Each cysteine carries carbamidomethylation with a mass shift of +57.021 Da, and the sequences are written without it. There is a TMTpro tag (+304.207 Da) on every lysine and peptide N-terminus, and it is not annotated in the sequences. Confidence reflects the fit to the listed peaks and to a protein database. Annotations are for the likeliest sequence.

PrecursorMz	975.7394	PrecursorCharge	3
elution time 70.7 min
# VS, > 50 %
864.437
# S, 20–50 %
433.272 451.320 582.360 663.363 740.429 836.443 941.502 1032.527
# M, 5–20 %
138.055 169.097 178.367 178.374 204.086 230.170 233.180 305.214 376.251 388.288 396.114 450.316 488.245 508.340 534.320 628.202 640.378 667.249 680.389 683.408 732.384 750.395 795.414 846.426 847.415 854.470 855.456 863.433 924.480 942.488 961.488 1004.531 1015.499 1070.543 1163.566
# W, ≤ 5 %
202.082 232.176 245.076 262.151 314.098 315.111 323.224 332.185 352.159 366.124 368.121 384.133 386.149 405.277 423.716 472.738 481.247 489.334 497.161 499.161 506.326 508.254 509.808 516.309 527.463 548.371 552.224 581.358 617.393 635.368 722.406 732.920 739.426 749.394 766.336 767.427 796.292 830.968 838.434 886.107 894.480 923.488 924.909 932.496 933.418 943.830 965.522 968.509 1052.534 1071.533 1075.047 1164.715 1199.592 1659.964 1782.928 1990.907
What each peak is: 169.097 internal PA, 202.082 internal SN, 245.076 internal DE, 305.214 whole tag, 405.277 a1, 433.272 b1, 451.320 y1, 506.326 a2, 516.309 b2-H2O, 534.320 b2, 582.360 y2, 635.368 a3, 663.363 b3, 683.408 y3, 732.384 b4-H2O, 740.429 y4, 750.395 b4, 836.443 a5, 846.426 b5-H2O, 847.415 b5-NH3, 854.470 y5, 864.437 b5, 923.488 y6-H2O, 924.480 y6-NH3, 941.502 y6, 961.488 b6, 1004.531 a7, 1015.499 b7-NH3, 1032.527 b7, 1052.534 y7-H2O, 1070.543 y7, 1163.566 b8, 1199.592 y8
Match: QTESNPAMS[+79.9663]NS[+79.9663]DEESNGTMK (confidence 0.99)
Formula: C98[13C]14H185N27[15N]4O51P2S2
Calculated monoisotopic mass: 2924.2103 Da
Mass error: -4.8 ppm
Cleavages seen: 16 of 19
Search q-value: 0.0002
Protein: Transcriptional regulator ATRX (Atrx, Q61687)
Organism: Mus musculus
Residues the ladder does not order: S9-D12

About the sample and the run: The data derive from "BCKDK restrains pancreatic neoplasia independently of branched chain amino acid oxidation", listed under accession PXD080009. The sample under study is from Mus musculus. The peptides come from proteins digested with trypsin. MS instrument: Orbitrap Fusion Lumos | fragmentation: HCD.